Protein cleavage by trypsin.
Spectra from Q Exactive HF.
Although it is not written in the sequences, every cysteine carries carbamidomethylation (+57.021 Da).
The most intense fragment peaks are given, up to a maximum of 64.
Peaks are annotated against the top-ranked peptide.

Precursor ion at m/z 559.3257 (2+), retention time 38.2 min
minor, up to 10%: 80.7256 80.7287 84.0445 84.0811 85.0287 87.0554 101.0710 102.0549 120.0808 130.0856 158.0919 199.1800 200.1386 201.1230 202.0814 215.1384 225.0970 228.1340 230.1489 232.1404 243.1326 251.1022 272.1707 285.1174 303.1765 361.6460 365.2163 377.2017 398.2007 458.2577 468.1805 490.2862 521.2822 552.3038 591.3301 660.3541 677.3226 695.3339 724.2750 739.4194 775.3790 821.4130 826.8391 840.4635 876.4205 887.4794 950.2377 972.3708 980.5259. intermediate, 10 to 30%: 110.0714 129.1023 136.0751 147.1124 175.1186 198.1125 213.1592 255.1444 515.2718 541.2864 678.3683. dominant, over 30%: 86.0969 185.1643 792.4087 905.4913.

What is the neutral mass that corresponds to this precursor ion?
The calculation (m/z − 1.00728) × 2 returns 1116.637 Da.

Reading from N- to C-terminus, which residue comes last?
Lysine, K.

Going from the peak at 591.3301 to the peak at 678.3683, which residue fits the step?
Spacing 87.0382 -> serine (S), residue mass 87.0320.

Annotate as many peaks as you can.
{"147.1124": "y1+ +K", "377.2017": "y3+ +TE", "490.2862": "y4+ +L", "591.3301": "y5+ +T", "678.3683": "y6+ +S", "792.4087": "y7+ +N", "905.4913": "y8+ +I", "213.1592": "b2+ +VI", "129.1023": "y1-H2O+", "130.0856": "y1-NH3+", "660.3541": "y6-H2O+", "775.3790": "y7-NH3+", "887.4794": "y8-H2O+", "185.1643": "a2+", "200.1386": "internal IN-CO", "202.0814": "internal NS", "215.1384": "internal TL", "228.1340": "internal IN", "84.0445": "E-H2O immonium", "84.0811": "K-NH3 immonium", "86.0969": "L/I immonium", "87.0554": "N immonium", "102.0549": "E immonium"}

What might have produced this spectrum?
VIINSTLTEK
Confidence: near certain